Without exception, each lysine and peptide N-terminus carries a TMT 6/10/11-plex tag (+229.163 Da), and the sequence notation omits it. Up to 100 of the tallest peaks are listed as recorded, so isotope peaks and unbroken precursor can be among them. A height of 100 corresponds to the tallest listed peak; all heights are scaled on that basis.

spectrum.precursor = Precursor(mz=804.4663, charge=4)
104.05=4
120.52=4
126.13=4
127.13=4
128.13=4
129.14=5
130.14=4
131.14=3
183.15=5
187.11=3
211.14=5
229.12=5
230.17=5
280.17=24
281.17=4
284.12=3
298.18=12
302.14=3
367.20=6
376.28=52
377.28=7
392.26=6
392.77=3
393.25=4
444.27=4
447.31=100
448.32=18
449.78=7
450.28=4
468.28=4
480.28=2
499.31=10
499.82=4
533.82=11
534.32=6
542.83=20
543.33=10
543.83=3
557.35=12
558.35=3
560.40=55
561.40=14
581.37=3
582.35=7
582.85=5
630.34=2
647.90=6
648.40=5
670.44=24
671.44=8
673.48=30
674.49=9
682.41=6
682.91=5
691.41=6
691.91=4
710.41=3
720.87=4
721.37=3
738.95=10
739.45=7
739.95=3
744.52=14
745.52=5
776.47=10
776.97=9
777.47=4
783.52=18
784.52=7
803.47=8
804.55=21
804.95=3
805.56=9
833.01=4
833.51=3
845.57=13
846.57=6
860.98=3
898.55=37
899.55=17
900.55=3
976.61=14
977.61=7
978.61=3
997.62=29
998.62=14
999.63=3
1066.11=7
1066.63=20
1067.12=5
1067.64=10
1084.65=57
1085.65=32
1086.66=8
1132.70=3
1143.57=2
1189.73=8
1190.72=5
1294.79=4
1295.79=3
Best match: DVLLLDVSPLSLGIETMGGVMTALIAK
Conf.: 90%
Molecular formula: C139[13C]8H254N30[15N]2O42S2
Monoisotopic mass: 3213.8374 Da
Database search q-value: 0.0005
Precursor neutral mass: 3213.836 Da
Labelled peaks: 376.28 is y1, 447.31 is y2, 560.40 is y3, 673.48 is y4, 744.52 is y5, 845.57 is y6, 976.61 is y7, 1132.70 is y9, 1189.73 is y10, 860.98 is y15^2, 1066.11 is y19^2, 444.27 is b2, 557.35 is b3, 670.44 is b4, 783.52 is b5, 898.55 is b6, 997.62 is b7, 1084.65 is b8, 1294.79 is b10, 1066.63 is b8-18, 183.15 is int. PL-28, 187.11 is int. VS, 211.14 is int. PL, 229.12 is int. LD, 280.17 is int. SPL-18, 284.12 is int. DVS-18, 298.18 is int. SPL, 302.14 is int. DVS, 468.28 is int. PLSLG, 581.37 is int. PLSLGI, 104.05 is imm(M), 230.17 is cleaved tag, 126.13 is reporter ion, 127.13 is reporter ion, 128.13 is reporter ion, 129.14 is reporter ion, 130.14 is reporter ion, 131.14 is reporter ion, 281.17 is int. SPL-18 13C, 377.28 is y1 13C, 448.32 is y2 13C, 558.35 is b3 13C, 561.40 is y3 13C, 671.44 is b4 13C, 674.49 is y4 13C, 745.52 is y5 13C, 784.52 is b5 13C, 846.57 is y6 13C, 899.55 is b6 13C, 900.55 is b6 13C2, 977.61 is y7 13C, 978.61 is y7 13C2, 998.62 is b7 13C, 1067.64 is b8-18 13C, 1085.65 is b8 13C, 1086.66 is b8 13C2, 1190.72 is y10 13C, 1295.79 is b10 13C

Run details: The proteins were cleaved with trypsin. MS2 fragmentation method: HCD.